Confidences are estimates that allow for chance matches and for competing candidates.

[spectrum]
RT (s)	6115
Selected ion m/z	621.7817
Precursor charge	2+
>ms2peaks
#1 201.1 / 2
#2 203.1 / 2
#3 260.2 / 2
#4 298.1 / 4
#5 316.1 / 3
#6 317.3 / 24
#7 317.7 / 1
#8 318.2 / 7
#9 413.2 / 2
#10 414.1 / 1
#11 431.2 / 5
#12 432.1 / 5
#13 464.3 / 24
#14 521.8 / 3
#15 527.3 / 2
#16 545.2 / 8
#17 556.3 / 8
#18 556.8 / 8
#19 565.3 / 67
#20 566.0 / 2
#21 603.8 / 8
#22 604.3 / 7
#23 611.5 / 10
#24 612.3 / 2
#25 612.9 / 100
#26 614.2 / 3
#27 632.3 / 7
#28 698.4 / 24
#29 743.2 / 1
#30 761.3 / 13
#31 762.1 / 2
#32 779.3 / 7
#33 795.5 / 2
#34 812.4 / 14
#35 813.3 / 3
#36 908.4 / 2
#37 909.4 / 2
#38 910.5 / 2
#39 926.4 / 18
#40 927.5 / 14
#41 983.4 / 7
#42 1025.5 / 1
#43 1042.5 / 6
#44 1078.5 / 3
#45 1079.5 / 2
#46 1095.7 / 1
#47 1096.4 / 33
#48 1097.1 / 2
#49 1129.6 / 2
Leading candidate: [Acetyl]-ASDDNSFFGLK
Conf.: 0.99
Runners-up: none
Modified residues: acetylation on the N-terminus
Molecular formula: C55H79N13O20
Calculated monoisotopic mass: 1241.5564 Da
Intensity explained: 89%
Backbone bonds with an ion: 10 of 10
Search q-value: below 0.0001
From protein: START domain-containing protein (AB1Y20_020435, A0AB34JXC6)
Location: 2-12
Measured neutral mass: 1241.549 Da
Residues whose order the peaks leave open: none
Fragment ions: {"612.9": "parent-18^2", "565.3": "y10^2", "1096.4": "b10", "464.3": "y4", "698.4": "y6", "317.3": "y3", "926.4": "b8", "812.4": "y7", "927.5": "y8", "761.3": "b7-18", "611.5": "y5", "545.2": "b5", "556.3": "y10-18^2", "604.3": "a6", "983.4": "b9", "779.3": "b7", "632.3": "b6", "1042.5": "y9", "431.2": "b4", "298.1": "b3-18", "521.8": "y9^2", "1078.5": "b10-18", "614.2": "b6-18", "316.1": "b3", "813.3": "y7 M+1", "1129.6": "y10", "908.4": "b8-18", "260.2": "y2", "413.2": "b4-18", "612.3": "y5 M+1", "762.1": "b7-18 M+1"}

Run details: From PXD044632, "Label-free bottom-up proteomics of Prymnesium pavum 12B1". Species of origin: Prymnesium parvum. Proteins were subjected to digestion with trypsin. The spectra come from Orbitrap Fusion, and fragmentation was by CID. Fragments were measured at unit resolution, so match them within 0.5 m/z.